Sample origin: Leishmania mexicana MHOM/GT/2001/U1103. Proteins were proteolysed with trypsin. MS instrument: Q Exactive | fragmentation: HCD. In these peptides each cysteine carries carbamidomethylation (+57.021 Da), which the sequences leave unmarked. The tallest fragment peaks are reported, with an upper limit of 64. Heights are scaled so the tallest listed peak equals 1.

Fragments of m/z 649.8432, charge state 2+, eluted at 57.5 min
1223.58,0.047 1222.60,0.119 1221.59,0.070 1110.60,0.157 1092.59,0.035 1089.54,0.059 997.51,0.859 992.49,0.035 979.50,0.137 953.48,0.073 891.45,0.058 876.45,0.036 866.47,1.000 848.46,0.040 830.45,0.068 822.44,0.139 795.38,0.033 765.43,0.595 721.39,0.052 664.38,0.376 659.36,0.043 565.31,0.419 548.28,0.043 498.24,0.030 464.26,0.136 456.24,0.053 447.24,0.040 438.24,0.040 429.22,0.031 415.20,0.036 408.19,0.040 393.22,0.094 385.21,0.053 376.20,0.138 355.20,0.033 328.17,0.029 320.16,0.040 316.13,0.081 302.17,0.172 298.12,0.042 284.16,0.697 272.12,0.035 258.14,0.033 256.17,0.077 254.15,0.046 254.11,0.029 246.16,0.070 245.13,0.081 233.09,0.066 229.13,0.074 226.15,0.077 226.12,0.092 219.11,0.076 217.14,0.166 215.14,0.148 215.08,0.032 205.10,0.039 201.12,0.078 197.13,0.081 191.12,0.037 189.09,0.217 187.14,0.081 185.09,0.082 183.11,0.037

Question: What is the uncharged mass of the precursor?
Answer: 1297.672 Da [(m/z − 1.00728) × 2].

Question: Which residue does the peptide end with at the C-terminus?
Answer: Residue: arginine (R).

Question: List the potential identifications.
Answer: STIMTTVTAFAR
How sure: confident, 99%

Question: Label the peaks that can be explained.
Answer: {"y8": 866.47, "y9": 997.51, "b3-H2O": 284.16, "y7": 765.43, "y5": 565.31, "y6": 664.38, "b2": 189.09, "b3": 302.17, "internal IM-CO": 217.14, "y10": 1110.60, "internal TI": 215.14, "y3-NH3": 376.20, "y9-H2O": 979.50, "y4": 464.26, "y3": 393.22, "internal TI-CO": 187.14, "internal TI-H2O": 197.13, "internal IM": 245.13, "internal TV": 201.12, "internal AF": 219.11, "y2-NH3": 229.13, "y2": 246.16, "internal MT": 233.09, "y5-NH3": 548.28, "internal TAF": 320.16, "y8-H2O": 848.46, "y4-NH3": 447.24, "internal MT-CO": 205.10, "internal AF-CO": 191.12, "internal TV-H2O": 183.11, "b4-H2O": 415.20, "y10-H2O": 1092.59, "internal MT-H2O": 215.08}

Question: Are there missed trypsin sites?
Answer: Missed sites: 0.

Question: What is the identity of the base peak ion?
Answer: The peak at m/z 866.47 is assigned to y8, which represents the last 8 residues (TTVTAFAR), charge 1+.